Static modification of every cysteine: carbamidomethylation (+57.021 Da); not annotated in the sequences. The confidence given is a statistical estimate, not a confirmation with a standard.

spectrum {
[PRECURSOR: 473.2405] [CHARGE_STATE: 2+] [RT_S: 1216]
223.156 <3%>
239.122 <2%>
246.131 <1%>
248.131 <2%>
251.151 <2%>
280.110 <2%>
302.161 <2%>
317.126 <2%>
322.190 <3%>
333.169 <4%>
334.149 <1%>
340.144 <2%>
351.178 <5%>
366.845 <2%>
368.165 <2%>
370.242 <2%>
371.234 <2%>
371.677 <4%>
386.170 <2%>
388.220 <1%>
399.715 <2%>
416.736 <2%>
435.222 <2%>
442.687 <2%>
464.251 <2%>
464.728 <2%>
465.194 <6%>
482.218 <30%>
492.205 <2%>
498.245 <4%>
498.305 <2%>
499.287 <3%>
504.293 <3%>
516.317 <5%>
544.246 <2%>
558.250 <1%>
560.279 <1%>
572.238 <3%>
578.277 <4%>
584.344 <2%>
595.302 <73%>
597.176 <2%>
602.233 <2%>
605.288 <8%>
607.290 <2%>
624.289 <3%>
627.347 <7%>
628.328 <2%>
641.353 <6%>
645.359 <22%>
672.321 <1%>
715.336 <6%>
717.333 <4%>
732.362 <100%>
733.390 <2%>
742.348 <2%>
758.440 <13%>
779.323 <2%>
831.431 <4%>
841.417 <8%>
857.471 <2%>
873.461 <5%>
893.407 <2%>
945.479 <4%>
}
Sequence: NVHLCFR (70%); or NVHICFR (30%)
I/L variants: identical fragment masses.
Identified fragments, taking the likeliest candidate:
int. HL-CO: 223.156
int. HL: 251.151
y2+: 322.190
b3-H2O+: 333.169
b3-NH3+: 334.149
b3+: 351.178
p-NH3++: 464.728
y3-NH3+: 465.194
y3+: 482.218
int. HLCF: 558.250
y4-NH3+: 578.277
y4+: 595.302
b5+: 624.289
y5-NH3+: 715.336
y5+: 732.362
y6+: 831.431
p+: 945.479

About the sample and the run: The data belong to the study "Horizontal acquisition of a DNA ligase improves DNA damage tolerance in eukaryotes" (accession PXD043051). Sample: Adineta vaga. Recorded for this sample: material: whole animal soluble protein extract. Proteins were subjected to digestion with trypsin. Data were collected on timsTOF Pro.